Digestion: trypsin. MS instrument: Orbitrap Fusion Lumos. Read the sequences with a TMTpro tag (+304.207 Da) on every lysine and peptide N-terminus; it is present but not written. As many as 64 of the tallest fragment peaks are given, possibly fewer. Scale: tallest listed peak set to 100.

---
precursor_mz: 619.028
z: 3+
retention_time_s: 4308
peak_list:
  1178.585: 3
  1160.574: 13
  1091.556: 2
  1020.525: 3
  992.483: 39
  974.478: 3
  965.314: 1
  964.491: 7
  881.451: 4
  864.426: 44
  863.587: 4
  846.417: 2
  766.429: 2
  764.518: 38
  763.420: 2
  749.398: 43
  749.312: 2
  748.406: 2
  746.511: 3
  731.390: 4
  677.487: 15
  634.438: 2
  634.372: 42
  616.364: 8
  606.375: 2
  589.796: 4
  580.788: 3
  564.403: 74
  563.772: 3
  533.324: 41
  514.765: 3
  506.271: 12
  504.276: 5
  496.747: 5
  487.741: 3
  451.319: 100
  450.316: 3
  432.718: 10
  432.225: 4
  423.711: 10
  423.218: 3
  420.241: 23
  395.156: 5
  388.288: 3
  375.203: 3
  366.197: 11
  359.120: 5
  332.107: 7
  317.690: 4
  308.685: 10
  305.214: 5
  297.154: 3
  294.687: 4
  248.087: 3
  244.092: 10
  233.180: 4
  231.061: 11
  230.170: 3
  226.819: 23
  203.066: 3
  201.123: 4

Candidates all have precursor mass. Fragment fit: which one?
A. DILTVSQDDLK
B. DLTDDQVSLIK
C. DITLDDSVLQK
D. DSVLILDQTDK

The answer is B. In terms of matched b and y ions, the counts are 4 for A, 13 for B, 4 for C and 2 for D.

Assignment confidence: 99%
Fragment annotation:
y1	451.32
y2	564.40
y3	677.49
y4	764.52
y5	863.59
b1	420.24
b2	533.32
b3	634.37
b4	749.40
b5	864.43
b6	992.48
b7	1091.56
b8	1178.59
y4-H2O	746.51
b3-H2O	616.36
b4-H2O	731.39
b5-H2O	846.42
b6-H2O	974.48
b8-H2O	1160.57
a3	606.38
a6	964.49
internal SL	201.12
internal DD-CO	203.07
internal DD	231.06
internal DQ	244.09
internal TDD	332.11
internal DDQ	359.12
intact tag	305.21